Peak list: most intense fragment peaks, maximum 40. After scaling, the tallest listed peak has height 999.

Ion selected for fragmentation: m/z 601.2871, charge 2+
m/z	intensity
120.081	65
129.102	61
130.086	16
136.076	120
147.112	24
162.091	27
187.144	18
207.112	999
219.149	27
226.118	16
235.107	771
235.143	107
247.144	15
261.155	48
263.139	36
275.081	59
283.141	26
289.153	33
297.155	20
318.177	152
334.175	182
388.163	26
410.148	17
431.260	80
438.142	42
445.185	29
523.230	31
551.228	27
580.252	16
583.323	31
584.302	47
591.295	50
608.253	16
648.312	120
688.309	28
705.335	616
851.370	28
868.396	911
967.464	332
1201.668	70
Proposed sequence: SFVYGGC(cam)LGNK 99%
Modified residues: carbamidomethylation on C7
Elemental formula: C53H80N14O16S
Theoretical neutral mass: 1200.5597 Da
Mass error: -0.1 ppm
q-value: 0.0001
Neutral mass: 1200.560 Da
Residues whose order the peaks leave open: S1-F2
Ions assigned:
120.081  F immonium
129.102  y1-H2O
130.086  y1-NH3
136.076  Y immonium
147.112  y1
207.112  a2
219.149  internal FV-CO
235.107  b2
235.143  internal VY-CO
247.144  internal FV
261.155  y2
263.139  internal VY
275.081  internal GGC(cam)
318.177  y3
334.175  b3
388.163  internal GGC(cam)L
431.260  y4
438.142  internal YGGC(cam)
445.185  internal C(cam)LGN
591.295  y5
648.312  y6
688.309  y7-NH3
705.335  y7
851.370  y8-NH3
868.396  y8
967.464  y9

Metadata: For digestion, trypsin was used. Spectra from Orbitrap Fusion Lumos.